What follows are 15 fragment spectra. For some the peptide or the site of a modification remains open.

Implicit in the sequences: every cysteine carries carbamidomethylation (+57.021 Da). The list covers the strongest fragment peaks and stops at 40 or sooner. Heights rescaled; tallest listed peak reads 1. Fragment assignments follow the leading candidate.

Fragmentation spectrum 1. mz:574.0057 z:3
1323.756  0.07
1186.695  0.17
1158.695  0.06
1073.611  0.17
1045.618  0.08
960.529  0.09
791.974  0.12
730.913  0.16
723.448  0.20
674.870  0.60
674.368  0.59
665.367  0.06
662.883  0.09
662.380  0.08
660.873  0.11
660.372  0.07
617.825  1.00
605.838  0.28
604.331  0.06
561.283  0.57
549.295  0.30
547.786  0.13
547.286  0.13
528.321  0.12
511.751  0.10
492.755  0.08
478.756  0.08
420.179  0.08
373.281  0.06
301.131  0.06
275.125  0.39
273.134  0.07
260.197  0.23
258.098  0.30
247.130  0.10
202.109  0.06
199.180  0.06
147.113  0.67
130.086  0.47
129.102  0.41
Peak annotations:
- y1 +K, 147.113
- y2 +I, 260.197
- y3 +L, 373.281
- y12(2+), 723.448
- y13(2+) +H, 791.974
- y13(3+), 528.321
- b2 +HH, 275.125
- b8(2+), 511.751
- b9(2+) +V, 561.283
- b10(2+) +L, 617.825
- b11(2+) +I, 674.368
- b12(2+) +L, 730.913
- y1-H2O, 129.102
- y1-NH3, 130.086
- b3-H2O, 420.179
- b11-H2O(2+), 665.367
- a2, 247.130
- internal HY-CO, 273.134
- internal HY, 301.131
- b11(2+) 13C, 674.870
Leading candidate: HHYNTVRNVLILIK
Match confidence: 99%
Alternatives: nothing close
Mods: none
Intensity explained: 71%
Cleavages seen: 8 of 13
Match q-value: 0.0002
Residues whose order the peaks leave open: Y3-N8

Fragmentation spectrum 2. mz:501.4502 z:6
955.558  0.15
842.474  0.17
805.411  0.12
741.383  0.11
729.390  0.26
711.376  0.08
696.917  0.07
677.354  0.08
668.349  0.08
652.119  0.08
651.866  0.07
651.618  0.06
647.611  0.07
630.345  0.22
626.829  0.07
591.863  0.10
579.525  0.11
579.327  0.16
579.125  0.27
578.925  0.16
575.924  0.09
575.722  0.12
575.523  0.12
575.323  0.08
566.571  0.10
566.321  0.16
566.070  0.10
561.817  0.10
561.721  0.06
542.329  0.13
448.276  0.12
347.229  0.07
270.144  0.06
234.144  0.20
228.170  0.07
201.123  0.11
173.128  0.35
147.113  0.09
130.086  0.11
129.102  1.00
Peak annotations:
- y1 +K, 147.113
- y2 +S, 234.144
- y3 +I, 347.229
- y4 +T, 448.276
- y7 +GSH, 729.390
- y8 +I, 842.474
- y9 +L, 955.558
- y10(2+) +K, 542.329
- y11(2+) +V, 591.863
- b2 +LS, 201.123
- y1-H2O, 129.102
- y1-NH3, 130.086
- y7-H2O, 711.376
- y13-NH3(2+), 696.917
- b3-H2O, 270.144
- a2, 173.128
Leading candidate: LSSIKVDTRYTTTQQVVKLIGSHTISK
Match confidence: 90%
Alternatives: nothing close
Mods: none
Intensity explained: 54%
Cleavages seen: 10 of 26
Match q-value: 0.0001
Residues whose order the peaks leave open: L1-S2, S3-V16, G21-H23

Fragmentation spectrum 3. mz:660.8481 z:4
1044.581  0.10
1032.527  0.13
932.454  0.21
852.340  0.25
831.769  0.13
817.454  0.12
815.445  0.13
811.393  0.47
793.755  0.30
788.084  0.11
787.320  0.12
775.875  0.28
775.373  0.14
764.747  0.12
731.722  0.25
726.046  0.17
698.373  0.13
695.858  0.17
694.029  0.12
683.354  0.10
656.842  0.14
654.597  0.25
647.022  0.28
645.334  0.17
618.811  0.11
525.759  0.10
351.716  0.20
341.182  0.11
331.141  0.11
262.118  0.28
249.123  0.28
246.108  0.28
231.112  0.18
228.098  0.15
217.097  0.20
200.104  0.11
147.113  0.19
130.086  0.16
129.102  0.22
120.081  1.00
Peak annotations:
- y1 +K, 147.113
- y6(2+), 351.716
- y7 +D, 817.454
- y9 +NI, 1044.581
- y12(2+) +HDV, 698.373
- y17(3+), 694.029
- y18(3+) +L, 731.722
- y19(3+) +V, 764.747
- y20(3+) +S, 793.755
- y21(3+) +N, 831.769
- b2 +FN, 262.118
- y1-H2O, 129.102
- y1-NH3, 130.086
- b3-H2O, 331.141
- Imm-F, 120.081
Leading candidate: FNSVLVYRHEHDVNIDSRSPKK
Match confidence: 90%
Alternatives: nothing close
Mods: none
Intensity explained: 42%
Cleavages seen: 10 of 21
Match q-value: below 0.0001
Residues whose order the peaks leave open: V6-E10, H11-V13, N14-I15, S17-K21

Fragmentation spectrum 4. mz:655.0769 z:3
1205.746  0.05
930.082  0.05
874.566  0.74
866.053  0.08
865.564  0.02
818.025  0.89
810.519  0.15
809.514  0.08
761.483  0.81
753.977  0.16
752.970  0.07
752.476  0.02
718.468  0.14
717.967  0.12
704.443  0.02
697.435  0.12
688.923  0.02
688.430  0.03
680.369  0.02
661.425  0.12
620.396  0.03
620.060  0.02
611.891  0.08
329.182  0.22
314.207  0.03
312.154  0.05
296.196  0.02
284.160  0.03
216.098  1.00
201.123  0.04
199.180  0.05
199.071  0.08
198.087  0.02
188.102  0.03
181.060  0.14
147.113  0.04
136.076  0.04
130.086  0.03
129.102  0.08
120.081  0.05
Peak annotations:
- y1 +K, 147.113
- y10(2+), 611.891
- y11(2+) +V, 661.425
- y12(2+) +I, 717.967
- y13(2+) +S, 761.483
- y14(2+) +I, 818.025
- y15(2+) +I, 874.566
- b2 +SQ, 216.098
- b3 +I, 329.182
- y1-H2O, 129.102
- y1-NH3, 130.086
- y10-NH3, 1205.746
- y13-H2O(2+), 752.476
- y13-NH3(2+), 752.970
- y14-NH3(2+), 809.514
- y15-H2O(2+), 865.564
- y15-NH3(2+), 866.053
- y16-NH3(2+), 930.082
- b2-H2O, 198.087
- b2-NH3, 199.071
- b3-NH3, 312.154
- a2, 188.102
- internal IS, 201.123
- internal IIS-H2O, 296.196
- internal IIS, 314.207
- y12(2+) 13C, 718.468
Leading candidate: SQIISIVPRNIVNRILK
Match confidence: 90%
Alternatives: nothing close
Mods: none
Intensity explained: 85%
Cleavages seen: 7 of 16
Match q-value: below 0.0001
Residues whose order the peaks leave open: S1-Q2, P8-L16

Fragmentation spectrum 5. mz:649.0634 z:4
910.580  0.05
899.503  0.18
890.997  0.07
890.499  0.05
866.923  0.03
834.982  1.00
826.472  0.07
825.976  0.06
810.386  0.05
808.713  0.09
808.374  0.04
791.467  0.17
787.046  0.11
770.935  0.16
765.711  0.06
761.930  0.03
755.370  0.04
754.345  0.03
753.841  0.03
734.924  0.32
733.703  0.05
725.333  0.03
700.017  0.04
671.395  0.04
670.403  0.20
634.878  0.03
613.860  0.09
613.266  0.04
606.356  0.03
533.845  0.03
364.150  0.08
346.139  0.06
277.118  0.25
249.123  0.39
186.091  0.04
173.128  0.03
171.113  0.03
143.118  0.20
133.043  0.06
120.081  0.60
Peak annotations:
- y5, 613.266
- y20(3+), 808.374
- b2 +GL, 171.113
- b13(2+), 753.841
- b14(2+) +I, 810.386
- b15(2+) +I, 866.923
- y2-NH3, 277.118
- a2, 143.118
- Imm-F, 120.081
- Imm-C(cam), 133.043
- b13(2+) 13C, 754.345
- y20(3+) 13C, 808.713
Leading candidate: GLCTGCSRLDRTEIITFTAM(ox)M(ox)K
Match confidence: 60%
Alternatives: nothing close

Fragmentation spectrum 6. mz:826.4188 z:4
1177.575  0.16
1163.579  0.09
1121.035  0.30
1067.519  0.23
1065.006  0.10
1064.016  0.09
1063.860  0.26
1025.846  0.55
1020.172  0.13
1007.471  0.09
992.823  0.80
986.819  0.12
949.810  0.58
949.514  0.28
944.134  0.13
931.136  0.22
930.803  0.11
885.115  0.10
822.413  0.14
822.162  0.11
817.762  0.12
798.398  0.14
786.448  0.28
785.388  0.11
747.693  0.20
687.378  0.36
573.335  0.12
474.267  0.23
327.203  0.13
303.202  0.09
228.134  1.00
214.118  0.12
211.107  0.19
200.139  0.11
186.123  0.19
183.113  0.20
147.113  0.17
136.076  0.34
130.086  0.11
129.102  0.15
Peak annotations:
- y1 +K, 147.113
- y3 +GV, 303.202
- y5 +GN, 474.267
- y6 +V, 573.335
- y7 +N, 687.378
- y8 +V, 786.448
- y9 +Y, 949.514
- y22(3+), 817.762
- y24(3+) +SD, 885.115
- y25(3+) +H, 930.803
- y26(3+) +G, 949.810
- y27(3+) +E, 992.823
- y28(3+) +V, 1025.846
- y29(3+) +N, 1063.860
- b2 +LN, 228.134
- b3 +V, 327.203
- b19(2+), 1064.016
- b20(2+) +N, 1121.035
- b20(3+), 747.693
- b21(2+) +I, 1177.575
- b21(3+), 785.388
- y1-H2O, 129.102
- y1-NH3, 130.086
- b2-NH3, 211.107
- a2, 200.139
- p-NH3(4+), 822.162
- internal NV-CO, 186.123
- internal NV, 214.118
- Imm-Y, 136.076
- p-NH3(4+) 13C, 822.413
- y25(3+) 13C, 931.136
Leading candidate: LNVEGHSDSLRAFRVNSDENIYVNVGNGVK
Match confidence: 99%
Alternatives: nothing close
Mods: none
Intensity explained: 86%
Cleavages seen: 16 of 29
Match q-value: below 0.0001
Residues whose order the peaks leave open: S7-D8, S9-E19, G26-N27, G28-V29

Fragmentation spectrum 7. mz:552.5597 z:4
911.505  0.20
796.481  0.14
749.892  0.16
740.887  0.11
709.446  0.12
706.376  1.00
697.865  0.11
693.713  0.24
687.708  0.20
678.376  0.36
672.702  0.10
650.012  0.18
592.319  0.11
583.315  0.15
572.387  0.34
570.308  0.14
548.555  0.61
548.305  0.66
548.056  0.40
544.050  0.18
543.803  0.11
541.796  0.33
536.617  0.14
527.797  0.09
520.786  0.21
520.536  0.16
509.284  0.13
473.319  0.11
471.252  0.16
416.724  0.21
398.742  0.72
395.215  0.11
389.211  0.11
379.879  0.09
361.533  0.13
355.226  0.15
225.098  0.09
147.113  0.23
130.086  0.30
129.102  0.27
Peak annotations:
- y1 +K, 147.113
- y4 +RGI, 473.319
- y5 +V, 572.387
- y6 +H, 709.446
- y6(2+), 355.226
- y7 +S, 796.481
- y7(2+), 398.742
- y8 +D, 911.505
- b6(2+), 416.724
- b8(2+) +LH, 541.796
- b8(3+), 361.533
- b9(2+) +T, 592.319
- b9(3+), 395.215
- b11(2+) +LD, 706.376
- b11(3+), 471.252
- b12(2+) +S, 749.892
- b16(3+), 650.012
- b17(3+) +I, 687.708
- y1-H2O, 129.102
- y1-NH3, 130.086
- b9-H2O(2+), 583.315
- b11-NH3(2+), 697.865
- b12-H2O(2+), 740.887
- p-H2O(4+), 548.056
- p-NH3(4+), 548.305
- internal SH, 225.098
- p-NH3(4+) 13C, 548.555
Leading candidate: YRQLRDLHTLDSHVRGIK
Match confidence: 99%
Alternatives: nothing close
Mods: none
Intensity explained: 78%
Cleavages seen: 10 of 17
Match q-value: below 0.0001
Residues whose order the peaks leave open: Y1-D6, L7-H8, R15-G16

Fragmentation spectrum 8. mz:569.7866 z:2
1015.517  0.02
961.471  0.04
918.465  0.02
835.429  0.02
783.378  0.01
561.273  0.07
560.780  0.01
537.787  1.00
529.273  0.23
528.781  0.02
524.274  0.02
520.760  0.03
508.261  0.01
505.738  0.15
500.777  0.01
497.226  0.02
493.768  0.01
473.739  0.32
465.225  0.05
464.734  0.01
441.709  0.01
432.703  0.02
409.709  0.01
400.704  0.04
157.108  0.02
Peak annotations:
- y7, 835.429
- b7(2+), 432.703
- y7-NH3(2+), 409.709
- y8-CH4SO, 918.465
- p-CH4SO(2+), 537.787
- p-H2O(2+), 560.780
- p-NH3(2+), 561.273
Leading candidate: RM(ox)AMAMRQK
Match confidence: 55%
Alternatives: RMAMAM(ox)RQK (prob. 30%); RMAM(ox)AMRQK (prob. 5%)
The doubt is over which residue is modified.

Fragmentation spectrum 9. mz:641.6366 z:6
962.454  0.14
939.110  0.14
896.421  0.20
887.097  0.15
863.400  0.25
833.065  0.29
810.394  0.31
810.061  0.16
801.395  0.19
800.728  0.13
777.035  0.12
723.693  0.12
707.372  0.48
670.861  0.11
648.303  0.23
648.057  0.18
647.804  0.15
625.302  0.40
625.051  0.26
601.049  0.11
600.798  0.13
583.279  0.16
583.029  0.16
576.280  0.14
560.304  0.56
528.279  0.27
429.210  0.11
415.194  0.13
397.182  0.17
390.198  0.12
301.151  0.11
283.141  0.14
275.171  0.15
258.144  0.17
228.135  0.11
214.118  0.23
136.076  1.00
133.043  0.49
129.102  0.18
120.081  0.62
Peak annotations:
- y2 +QK, 275.171
- y3 +D, 390.198
- y5 +GL, 560.304
- y6 +F, 707.372
- b11(2+), 670.861
- b17(3+), 723.693
- b18(3+) +C, 777.035
- b19(3+) +V, 810.061
- b20(3+) +C, 863.400
- b21(3+) +V, 896.421
- b22(3+) +Q, 939.110
- y1-H2O, 129.102
- y2-NH3, 258.144
- internal VQ, 228.135
- Imm-F, 120.081
- Imm-C(cam), 133.043
- Imm-Y, 136.076
- b19(3+) 13C, 810.394
Leading candidate: VCLERQRDAVLMPCRHFCVCVQCYFGLDQK
Match confidence: 90%
Alternatives: nothing close
Mods: only the fixed ones
Intensity explained: 57%
Cleavages seen: 11 of 29
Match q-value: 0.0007
Residues whose order the peaks leave open: V1-L11, M12-F17, C23-Y24, G26-L27, Q29-K30

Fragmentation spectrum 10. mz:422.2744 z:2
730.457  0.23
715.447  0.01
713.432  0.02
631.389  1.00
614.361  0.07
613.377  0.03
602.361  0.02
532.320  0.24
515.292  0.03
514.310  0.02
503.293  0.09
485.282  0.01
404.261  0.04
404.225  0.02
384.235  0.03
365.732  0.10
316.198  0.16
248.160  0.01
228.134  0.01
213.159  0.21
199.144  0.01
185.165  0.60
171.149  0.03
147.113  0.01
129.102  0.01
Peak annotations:
- y1 +K, 147.113
- y2 +T, 248.160
- y3 +R, 404.261
- y4 +Q, 532.320
- y5 +V, 631.389
- y5(2+), 316.198
- y6 +V, 730.457
- y6(2+), 365.732
- b2 +LV, 213.159
- y1-H2O, 129.102
- y4-H2O, 514.310
- y4-NH3, 515.292
- y5-H2O, 613.377
- y5-NH3, 614.361
- y6-NH3, 713.432
- a2, 185.165
- internal VV-CO, 171.149
- internal VV, 199.144
- internal VQ, 228.134
- internal VQR, 384.235
- internal VQRT, 485.282
Leading candidate: LVVQRTK
Match confidence: 98%
Alternatives: nothing close
Mods: none
Intensity explained: 95%
Cleavages seen: 6 of 6
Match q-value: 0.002
Residues whose order the peaks leave open: none

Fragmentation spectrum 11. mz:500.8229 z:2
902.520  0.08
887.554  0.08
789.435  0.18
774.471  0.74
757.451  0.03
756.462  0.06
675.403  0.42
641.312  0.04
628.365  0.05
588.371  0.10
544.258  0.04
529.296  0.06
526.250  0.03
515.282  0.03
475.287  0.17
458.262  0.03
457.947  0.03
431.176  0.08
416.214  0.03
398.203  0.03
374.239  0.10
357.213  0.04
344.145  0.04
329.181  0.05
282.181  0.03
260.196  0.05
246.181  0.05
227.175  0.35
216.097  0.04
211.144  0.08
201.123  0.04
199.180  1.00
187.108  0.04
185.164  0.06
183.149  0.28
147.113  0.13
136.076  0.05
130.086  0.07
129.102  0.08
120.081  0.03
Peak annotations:
- y1 +K, 147.113
- y2 +L, 260.196
- y3 +N, 374.239
- y4 +T, 475.287
- y5 +L, 588.371
- y6 +S, 675.403
- y7 +V, 774.471
- y8 +I, 887.554
- b2 +LI, 227.175
- y1-H2O, 129.102
- y1-NH3, 130.086
- y3-NH3, 357.213
- y4-NH3, 458.262
- y7-H2O, 756.462
- y7-NH3, 757.451
- a2, 199.180
- internal VS, 187.108
- internal SL, 201.123
- internal TN, 216.097
- internal LTN, 329.181
- internal SLTN, 416.214
Leading candidate: LIVSLTNLK
Match confidence: 99%
Alternatives: nothing close
Mods: none
Intensity explained: 74%
Cleavages seen: 8 of 8
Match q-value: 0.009
Residues whose order the peaks leave open: none

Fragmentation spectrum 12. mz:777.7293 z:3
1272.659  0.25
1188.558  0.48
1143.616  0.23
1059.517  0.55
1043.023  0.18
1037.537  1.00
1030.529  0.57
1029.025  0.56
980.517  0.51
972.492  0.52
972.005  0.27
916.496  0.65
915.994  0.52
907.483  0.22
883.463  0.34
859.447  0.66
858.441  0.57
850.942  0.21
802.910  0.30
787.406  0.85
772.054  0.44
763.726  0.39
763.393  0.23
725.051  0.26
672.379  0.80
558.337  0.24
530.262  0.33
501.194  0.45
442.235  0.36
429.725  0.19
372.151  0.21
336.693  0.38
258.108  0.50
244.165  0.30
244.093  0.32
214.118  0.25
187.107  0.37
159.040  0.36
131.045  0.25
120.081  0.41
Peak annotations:
- y6, 883.463
- y6(2+), 442.235
- y7 +F, 1030.529
- Imm-F, 120.081
Leading candidate: K(gg)PPDWKNSSFFRLEFYR
Match confidence: 45%
Alternatives: nothing close

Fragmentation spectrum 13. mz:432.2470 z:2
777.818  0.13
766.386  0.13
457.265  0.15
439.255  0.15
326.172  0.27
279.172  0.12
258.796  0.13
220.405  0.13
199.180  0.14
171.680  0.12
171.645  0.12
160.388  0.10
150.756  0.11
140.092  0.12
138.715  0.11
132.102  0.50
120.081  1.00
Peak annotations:
- y1 +L, 132.102
- b4, 457.265
- b4-H2O, 439.255
Leading candidate: RRSGM(ox)KL
Match confidence: 45%
Alternatives: nothing close

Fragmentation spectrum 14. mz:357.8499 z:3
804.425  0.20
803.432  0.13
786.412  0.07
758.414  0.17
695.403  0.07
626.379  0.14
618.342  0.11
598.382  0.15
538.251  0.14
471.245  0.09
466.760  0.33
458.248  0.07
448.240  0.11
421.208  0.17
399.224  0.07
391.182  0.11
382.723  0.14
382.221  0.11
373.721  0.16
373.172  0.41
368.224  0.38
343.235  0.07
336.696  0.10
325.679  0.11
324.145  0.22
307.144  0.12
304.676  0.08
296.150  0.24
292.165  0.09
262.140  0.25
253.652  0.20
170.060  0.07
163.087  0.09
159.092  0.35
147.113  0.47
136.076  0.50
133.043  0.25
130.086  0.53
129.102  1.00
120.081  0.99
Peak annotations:
- y1 +K, 147.113
- y2 +D, 262.140
- y3 +E, 391.182
- y4 +F, 538.251
- b2 +YK, 292.165
- b3 +E, 421.208
- y1-H2O, 129.102
- y1-NH3, 130.086
- y3-H2O, 373.172
- Imm-F, 120.081
- Imm-Y, 136.076
Leading candidate: YKEIFEDK
Match confidence: 98%
Alternatives: nothing close
Mods: none
Intensity explained: 52%
Cleavages seen: 6 of 7
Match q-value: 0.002
Residues whose order the peaks leave open: Y1-K2

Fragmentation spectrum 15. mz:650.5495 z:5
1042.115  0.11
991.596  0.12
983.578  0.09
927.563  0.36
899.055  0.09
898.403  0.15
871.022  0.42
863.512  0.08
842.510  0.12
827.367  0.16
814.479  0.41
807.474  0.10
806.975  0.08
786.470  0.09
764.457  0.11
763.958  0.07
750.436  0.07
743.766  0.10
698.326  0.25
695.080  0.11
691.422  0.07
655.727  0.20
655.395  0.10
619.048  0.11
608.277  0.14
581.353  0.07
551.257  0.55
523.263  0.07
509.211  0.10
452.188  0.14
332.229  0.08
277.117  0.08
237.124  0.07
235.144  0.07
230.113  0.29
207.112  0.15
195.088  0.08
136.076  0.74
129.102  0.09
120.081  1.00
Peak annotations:
- b2 +GH, 195.088
- b5 +AAD, 452.188
- b6 +V, 551.257
- b7 +F, 698.326
- b8 +E, 827.367
- b9 +A, 898.403
- y1-H2O, 129.102
- a6, 523.263
- internal TQ, 230.113
- internal FE, 277.117
- Imm-F, 120.081
- Imm-Y, 136.076
Leading candidate: GHAADVFEAYTQLLTEMVLRLPYQIK(gg)K
Match confidence: 60%
Alternatives: nothing close

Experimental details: Digest: trypsin. Which instrument and fragmentation? Orbitrap Exploris 480 and HCD.